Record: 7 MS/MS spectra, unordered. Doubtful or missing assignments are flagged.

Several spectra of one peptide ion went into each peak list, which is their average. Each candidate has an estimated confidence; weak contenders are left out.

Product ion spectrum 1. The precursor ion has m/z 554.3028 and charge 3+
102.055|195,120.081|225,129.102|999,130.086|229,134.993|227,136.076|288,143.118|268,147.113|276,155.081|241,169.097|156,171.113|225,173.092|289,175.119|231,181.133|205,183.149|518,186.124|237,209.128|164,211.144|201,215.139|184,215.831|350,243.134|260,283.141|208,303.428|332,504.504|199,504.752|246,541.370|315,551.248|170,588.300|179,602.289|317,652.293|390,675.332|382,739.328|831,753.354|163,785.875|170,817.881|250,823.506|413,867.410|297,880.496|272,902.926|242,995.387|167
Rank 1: LKLSVPANVSTEQM(ox)K - 90%
Mods: oxidation on M14; Order not shown by the fragments: L1-V5, P6-N8, E12-M14
Fragment annotation:
  147.113 y1
  551.248 y4
  652.293 y5
  739.328 y6
  541.370 b5
  823.506 b8
  129.102 y1-H2O
  130.086 y1-NH3
  588.300 y5-CH4SO
  675.332 y6-CH4SO
  283.141 int PAN
  102.055 Imm-E

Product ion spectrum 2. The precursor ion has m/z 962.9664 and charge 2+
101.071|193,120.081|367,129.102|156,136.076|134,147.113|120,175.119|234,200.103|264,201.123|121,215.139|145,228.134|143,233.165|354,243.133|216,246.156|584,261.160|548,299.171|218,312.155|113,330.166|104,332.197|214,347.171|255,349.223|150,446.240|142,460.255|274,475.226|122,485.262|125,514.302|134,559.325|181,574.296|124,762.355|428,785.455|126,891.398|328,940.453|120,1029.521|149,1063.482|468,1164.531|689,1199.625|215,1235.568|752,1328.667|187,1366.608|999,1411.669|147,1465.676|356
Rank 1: LFAQVMATTAEGMVNDAR - 99%
Mods: none; Order not shown by the fragments: L1-F2, T9-A10, G12-M13, N15-D16
Fragment annotation:
  175.119 y1
  246.156 y2
  475.226 y4
  574.296 y5
  762.355 y7
  891.398 y8
  1063.482 y10
  1164.531 y11
  1235.568 y12
  1366.608 y13
  1465.676 y14
  261.160 b2
  332.197 b3
  460.255 b4
  559.325 b5
  233.165 a2
  200.103 int AQ
  228.134 int QV
  299.171 int AQV
  347.171 int FAQ
  446.240 int FAQV
  101.071 Imm-Q
  120.081 Imm-F

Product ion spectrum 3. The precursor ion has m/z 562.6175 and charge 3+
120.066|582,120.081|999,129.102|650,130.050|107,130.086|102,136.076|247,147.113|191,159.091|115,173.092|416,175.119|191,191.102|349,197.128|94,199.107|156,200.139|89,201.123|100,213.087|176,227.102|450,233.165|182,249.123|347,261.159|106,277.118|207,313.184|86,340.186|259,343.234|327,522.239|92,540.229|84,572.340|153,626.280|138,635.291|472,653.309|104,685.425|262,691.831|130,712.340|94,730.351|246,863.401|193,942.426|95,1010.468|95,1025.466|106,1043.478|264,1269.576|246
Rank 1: KHFESTPDTPEIIAT - 99%
Mods: none; Order not shown by the fragments: K1-T6, P7-D8, P10-E11
Fragment annotation:
  120.066 y1
  191.102 y2
  730.351 b6
  942.426 b8
  1043.478 b9
  522.239 b9²⁺
  1269.576 b11
  635.291 b11²⁺
  691.831 b12²⁺
  173.092 y2-H2O
  712.340 b6-H2O
  1025.466 b9-H2O
  626.280 b11-H2O²⁺
  199.107 int TP
  213.087 int PD
  227.102 int PE
  249.123 int FE-CO
  277.118 int FE
  340.186 int PEI
  540.229 int PDTPE
  653.309 int PDTPEI
  120.081 Imm-F

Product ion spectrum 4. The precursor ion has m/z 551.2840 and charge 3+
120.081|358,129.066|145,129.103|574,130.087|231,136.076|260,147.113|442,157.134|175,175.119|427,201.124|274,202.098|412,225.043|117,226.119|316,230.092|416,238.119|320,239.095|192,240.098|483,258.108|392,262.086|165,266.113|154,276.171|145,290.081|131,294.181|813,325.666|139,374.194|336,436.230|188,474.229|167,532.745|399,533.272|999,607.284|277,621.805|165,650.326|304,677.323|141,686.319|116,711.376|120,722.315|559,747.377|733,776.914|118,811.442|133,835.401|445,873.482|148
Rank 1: LAPQLMNHPPQYSR - 90%
Mods: none; Order not shown by the fragments: L1-Q4, L5-H8, P10-S13
Fragment annotation:
  175.119 y1
  650.326 y5
  325.666 y5²⁺
  747.377 y6
  374.194 y6²⁺
  621.805 y10²⁺
  677.323 y11-NH3²⁺
  157.134 a2
  136.076 Imm-Y

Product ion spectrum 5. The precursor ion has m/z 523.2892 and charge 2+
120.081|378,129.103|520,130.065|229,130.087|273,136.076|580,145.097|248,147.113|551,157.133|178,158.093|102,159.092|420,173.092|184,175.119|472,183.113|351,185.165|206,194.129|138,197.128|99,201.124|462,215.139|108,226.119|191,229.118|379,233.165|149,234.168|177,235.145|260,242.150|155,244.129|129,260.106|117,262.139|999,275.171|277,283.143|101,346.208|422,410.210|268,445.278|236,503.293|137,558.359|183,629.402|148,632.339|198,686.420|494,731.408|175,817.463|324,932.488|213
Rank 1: LDMGALVAGAK - 99%
Mods: none; Order not shown by the fragments: G9-A10
Fragment annotation:
  147.113 y1
  275.171 y3
  346.208 y4
  445.278 y5
  558.359 y6
  629.402 y7
  686.420 y8
  817.463 y9
  932.488 y10
  229.118 b2
  129.103 y1-H2O
  130.087 y1-NH3
  201.124 a2
  242.150 int GAL
  260.106 int MGA

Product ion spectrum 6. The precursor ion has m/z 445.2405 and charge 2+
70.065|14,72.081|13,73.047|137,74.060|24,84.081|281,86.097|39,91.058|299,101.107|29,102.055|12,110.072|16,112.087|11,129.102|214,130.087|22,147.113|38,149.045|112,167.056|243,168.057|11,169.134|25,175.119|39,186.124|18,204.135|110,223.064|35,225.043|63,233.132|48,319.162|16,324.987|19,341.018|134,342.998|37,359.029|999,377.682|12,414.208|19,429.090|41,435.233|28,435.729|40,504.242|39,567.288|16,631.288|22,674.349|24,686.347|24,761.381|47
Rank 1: KSGIGGADGK - 90%
Mods: none; Order not shown by the fragments: G3-I4, G5-A7
Fragment annotation:
  147.113 y1
  204.135 y2
  319.162 y3
  504.242 y6
  674.349 y8
  761.381 y9
  686.347 b8
  129.102 y1-H2O
  130.087 y1-NH3
  186.124 y2-H2O
  101.107 a1
  84.081 Imm-K-NH3
  86.097 Imm-L/I

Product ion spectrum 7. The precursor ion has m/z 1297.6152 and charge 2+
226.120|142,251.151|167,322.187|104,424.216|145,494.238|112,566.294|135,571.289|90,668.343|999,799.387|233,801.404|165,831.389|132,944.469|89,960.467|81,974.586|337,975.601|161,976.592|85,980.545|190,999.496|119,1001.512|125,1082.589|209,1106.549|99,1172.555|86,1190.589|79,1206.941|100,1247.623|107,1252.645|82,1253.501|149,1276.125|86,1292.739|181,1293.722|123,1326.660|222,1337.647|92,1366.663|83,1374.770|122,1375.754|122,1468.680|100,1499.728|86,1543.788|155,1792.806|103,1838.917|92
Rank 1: LKAGSVFVNNYN(deam)DGDMTVPFGGYK - 25%; LKAGSVFVN(deam)NYNDGDMTVPFGGYK - 20%; LKAGSVFVNN(deam)YNDGDMTVPFGGYK - 15%
The fragments leave the site open.
Fragment annotation for the first candidate:
  424.216 y4
  571.289 y5
  668.343 y6
  999.496 y9

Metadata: Sampled organism(s): Escherichia coli. The peptide ions were fragmented by HCD.